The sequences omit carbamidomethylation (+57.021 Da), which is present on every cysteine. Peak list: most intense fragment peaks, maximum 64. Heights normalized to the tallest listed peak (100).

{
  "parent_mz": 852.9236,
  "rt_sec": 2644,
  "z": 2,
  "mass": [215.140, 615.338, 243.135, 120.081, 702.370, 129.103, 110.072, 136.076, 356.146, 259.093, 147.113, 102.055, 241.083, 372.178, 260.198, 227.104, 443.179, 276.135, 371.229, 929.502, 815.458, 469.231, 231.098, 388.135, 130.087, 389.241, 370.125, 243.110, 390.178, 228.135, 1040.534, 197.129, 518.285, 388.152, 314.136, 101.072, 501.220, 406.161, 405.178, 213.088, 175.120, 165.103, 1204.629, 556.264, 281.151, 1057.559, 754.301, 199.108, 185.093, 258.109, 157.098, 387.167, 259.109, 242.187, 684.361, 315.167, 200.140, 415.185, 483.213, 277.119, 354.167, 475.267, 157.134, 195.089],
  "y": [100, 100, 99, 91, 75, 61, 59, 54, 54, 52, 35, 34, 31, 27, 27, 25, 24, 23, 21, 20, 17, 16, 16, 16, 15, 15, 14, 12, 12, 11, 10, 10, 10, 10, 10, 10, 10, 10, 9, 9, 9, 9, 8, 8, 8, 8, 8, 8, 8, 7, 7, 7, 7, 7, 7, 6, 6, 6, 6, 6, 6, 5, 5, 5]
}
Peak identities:
ion	m/z
imm Q	101.072
imm E	102.055
imm F	120.081
y1-H2O	129.103
y1-NH3	130.087
y1	147.113
int(SP-CO)	157.098
int(SP)	185.093
int(PE-CO)	199.108
int(NI-CO)	200.140
a2	215.140
int(PE)	227.104
int(NI)	228.135
int(EE-CO)	231.098
int(EE-H2O)	241.083
y2-H2O	242.187
int(QN)	243.110
b2	243.135
int(EE)	259.093
int(EF-H2O)	259.109
y2	260.198
int(FQ)	276.135
int(EF)	277.119
int(SPE)	314.136
int(NIS)	315.167
b3-H2O	354.167
int(PEE)	356.146
int(EEE-H2O)	370.125
y3-H2O	371.229
b3	372.178
int(EFQ-H2O)	387.167
int(EEE)	388.135
int(EEF-H2O)	388.152
y3	389.241
int(FQN)	390.178
int(EFQ)	405.178
int(EEF)	406.161
int(SPEE)	443.179
int(PEEL)	469.231
b4-H2O	483.213
b4	501.220
y4	518.285
y5	615.338
y6-H2O	684.361
y6	702.370
y7	815.458
y8	929.502
y9-NH3	1040.534
y9	1057.559
y10	1204.629
First choice: LEEEFQNISPEELK
ID confidence: 0.99
Modified residues: none
Calculated mass: 1703.8254 Da
Precursor error: +4.3 ppm
Matched intensity: 86%
Bonds covered: 12 of 13
Taxon: Homo sapiens
Measured neutral mass: 1703.833 Da

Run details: The sample derives from Homo sapiens. Sample conditions: clinical group: histologically normal; time: adult; material: B cells; extract: basic reversed-phase peptide fractionation; method: basic reversed-phase fractionation, LTQ Orbitrap Velos; fraction: 18. Fragmentation was carried out by HCD.